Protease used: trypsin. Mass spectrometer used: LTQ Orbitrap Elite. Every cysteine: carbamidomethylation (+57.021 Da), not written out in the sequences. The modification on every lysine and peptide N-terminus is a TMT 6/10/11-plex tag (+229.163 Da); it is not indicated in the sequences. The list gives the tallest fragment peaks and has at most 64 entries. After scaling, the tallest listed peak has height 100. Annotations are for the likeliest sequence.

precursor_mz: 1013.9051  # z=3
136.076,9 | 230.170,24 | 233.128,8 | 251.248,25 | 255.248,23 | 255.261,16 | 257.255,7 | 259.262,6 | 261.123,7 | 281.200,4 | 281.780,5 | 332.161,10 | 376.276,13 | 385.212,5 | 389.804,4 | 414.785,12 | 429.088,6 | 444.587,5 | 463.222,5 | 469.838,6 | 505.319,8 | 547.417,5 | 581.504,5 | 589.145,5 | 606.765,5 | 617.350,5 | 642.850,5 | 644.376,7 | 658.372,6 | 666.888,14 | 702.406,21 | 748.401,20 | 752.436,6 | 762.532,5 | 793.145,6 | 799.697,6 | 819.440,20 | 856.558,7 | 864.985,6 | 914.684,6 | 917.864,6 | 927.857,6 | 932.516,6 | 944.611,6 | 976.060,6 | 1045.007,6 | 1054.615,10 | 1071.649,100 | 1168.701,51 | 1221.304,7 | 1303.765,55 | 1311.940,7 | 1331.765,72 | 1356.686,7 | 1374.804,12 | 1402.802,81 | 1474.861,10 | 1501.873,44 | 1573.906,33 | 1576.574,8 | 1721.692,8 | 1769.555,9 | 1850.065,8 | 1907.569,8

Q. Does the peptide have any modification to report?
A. None to report.

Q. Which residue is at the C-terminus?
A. Residue: lysine (K).

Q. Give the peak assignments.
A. {"376.28": "y1", "505.32": "y2", "748.40": "y4", "819.44": "y5", "932.52": "y6", "856.56": "b5", "1071.65": "b7", "1168.70": "b8", "1331.77": "b9", "1402.80": "b10", "1501.87": "b11", "1054.62": "b7-17", "1303.77": "a9", "1374.80": "a10", "233.13": "internal PY-28", "261.12": "internal PY", "332.16": "internal PYA", "136.08": "immonium Y", "230.17": "intact tag"}

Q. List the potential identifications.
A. RLPFLTNPYAVAITSYALANEEK, 0.99

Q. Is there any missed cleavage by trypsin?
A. 1 missed, following R1.

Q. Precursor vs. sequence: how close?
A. Calculation gives m/z 1013.9022, hence an error of +2.9 ppm.

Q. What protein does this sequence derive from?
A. Complement C3-like (A0A3Q2EAS2), residues 1169 to 1191.